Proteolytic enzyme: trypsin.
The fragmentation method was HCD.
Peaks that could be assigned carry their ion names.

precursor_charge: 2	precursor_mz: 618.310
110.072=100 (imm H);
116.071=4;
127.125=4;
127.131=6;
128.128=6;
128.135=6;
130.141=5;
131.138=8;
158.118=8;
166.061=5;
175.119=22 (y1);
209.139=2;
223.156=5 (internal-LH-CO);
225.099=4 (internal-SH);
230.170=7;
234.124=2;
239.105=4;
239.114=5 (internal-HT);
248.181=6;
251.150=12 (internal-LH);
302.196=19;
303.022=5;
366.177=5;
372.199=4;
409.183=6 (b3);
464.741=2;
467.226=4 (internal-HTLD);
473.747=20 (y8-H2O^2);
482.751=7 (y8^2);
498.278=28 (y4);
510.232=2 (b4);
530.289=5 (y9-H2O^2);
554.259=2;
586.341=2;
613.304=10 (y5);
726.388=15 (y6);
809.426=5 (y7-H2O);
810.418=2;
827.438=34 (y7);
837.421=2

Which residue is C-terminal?
R, arginine.

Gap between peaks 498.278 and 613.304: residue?
gap=115.026; residue=aspartate (D); residue mass=115.027

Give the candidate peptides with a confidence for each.
[+43.0058]-DLHTLDSHVR, probability 0.99

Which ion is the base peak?
The m/z 110.072 peak is imm H, meaning the immonium ion of histidine.

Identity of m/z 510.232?
The peak at m/z 510.232 is b4: the first 4 residues (DLHT), charge 1+.